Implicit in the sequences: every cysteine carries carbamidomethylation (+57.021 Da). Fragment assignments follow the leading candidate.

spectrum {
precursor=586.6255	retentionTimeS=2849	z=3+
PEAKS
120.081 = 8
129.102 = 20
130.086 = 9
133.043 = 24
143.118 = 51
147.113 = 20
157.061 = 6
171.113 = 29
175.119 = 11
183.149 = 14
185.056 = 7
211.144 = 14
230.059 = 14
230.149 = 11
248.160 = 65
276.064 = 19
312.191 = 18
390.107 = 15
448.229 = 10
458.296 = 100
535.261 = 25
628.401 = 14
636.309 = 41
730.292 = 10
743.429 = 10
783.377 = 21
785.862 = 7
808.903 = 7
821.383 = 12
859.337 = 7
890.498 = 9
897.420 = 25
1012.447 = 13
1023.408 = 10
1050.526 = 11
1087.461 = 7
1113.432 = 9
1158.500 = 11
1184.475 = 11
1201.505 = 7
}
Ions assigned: 458.296 [y4], 248.160 [y2], 143.118 [a2], 171.113 [b2], 133.043 [imm(C(cam))], 147.113 [y1], 129.102 [y1-H2O], 312.191 [internal PIT], 183.149 [internal IP-CO], 211.144 [internal IP], 628.401 [y6], 821.383 [y14-NH3++], 1050.526 [y9], 230.149 [y2-H2O], 743.429 [y7], 1113.432 [b9-NH3], 130.086 [y1-NH3], 890.498 [y8], 120.081 [imm(F)], 785.862 [y13-NH3++]
Leading candidate: VAN[Deamidated]REHCFDGIPITK
Probability correct: 0.98
Chemical formula: C76H120N22O24S; Theoretical neutral mass: 1756.8567 Da; Error: -1.1 ppm; Explained intensity: 62%; Bonds covered: 8 of 14; Protein match: Coronin-2B (CORO2B, Q9UQ03); Protein positions: 24-38; Neutral mass: 1756.855 Da

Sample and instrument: The sample is from Homo sapiens. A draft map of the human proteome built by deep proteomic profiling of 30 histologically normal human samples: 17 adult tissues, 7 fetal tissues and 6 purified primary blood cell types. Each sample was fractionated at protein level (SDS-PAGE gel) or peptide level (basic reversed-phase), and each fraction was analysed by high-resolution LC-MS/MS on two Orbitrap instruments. Experimental condition: clinical group: histologically normal; time: adult; material: spinal cord; extract: basic reversed-phase peptide fractionation; method: basic reversed-phase fractionation, LTQ Orbitrap Elite; fraction: 06. Protein cleavage by trypsin. Fragmentation method: HCD.